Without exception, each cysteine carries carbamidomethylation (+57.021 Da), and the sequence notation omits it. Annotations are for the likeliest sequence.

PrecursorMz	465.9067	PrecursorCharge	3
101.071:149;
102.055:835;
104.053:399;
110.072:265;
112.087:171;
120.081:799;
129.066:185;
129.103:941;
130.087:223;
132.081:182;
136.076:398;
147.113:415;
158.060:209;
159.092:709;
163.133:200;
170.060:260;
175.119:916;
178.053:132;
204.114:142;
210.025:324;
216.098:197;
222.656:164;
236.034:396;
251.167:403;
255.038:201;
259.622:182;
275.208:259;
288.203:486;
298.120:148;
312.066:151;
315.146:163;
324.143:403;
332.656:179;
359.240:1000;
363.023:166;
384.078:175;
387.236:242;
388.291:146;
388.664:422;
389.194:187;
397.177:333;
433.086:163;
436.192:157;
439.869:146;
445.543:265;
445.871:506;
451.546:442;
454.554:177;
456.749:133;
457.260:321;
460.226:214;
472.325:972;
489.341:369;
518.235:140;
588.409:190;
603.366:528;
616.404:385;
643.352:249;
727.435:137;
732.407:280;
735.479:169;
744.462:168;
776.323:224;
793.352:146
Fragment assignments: 175.119 [y1]; 288.203 [y2]; 359.240 [y3]; 472.325 [y4]; 603.366 [y5]; 732.407 [y6]; 332.656 [b5++]; 793.352 [b6]; 397.177 [b6++]; 389.194 [b3-NH3]; 518.235 [b4-NH3]; 259.622 [b4-NH3++]; 324.143 [b5-NH3++]; 776.323 [b6-NH3]; 388.664 [b6-NH3++]; 460.226 [precursor-NH3+++]; 102.055 [E immonium]; 104.053 [M immonium]; 110.072 [H immonium]; 112.087 [R-NH3 immonium]
Sequences that fit:
1. [+26.0157]-KNHEEEMLALR (0.45)

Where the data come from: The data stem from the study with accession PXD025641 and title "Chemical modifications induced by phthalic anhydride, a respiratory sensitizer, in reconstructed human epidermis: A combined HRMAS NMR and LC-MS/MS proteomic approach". Source species: Homo sapiens. Recorded for this sample: material: reconstructed human epidermis. Proteolysis: trypsin. MS instrument: Q Exactive HF.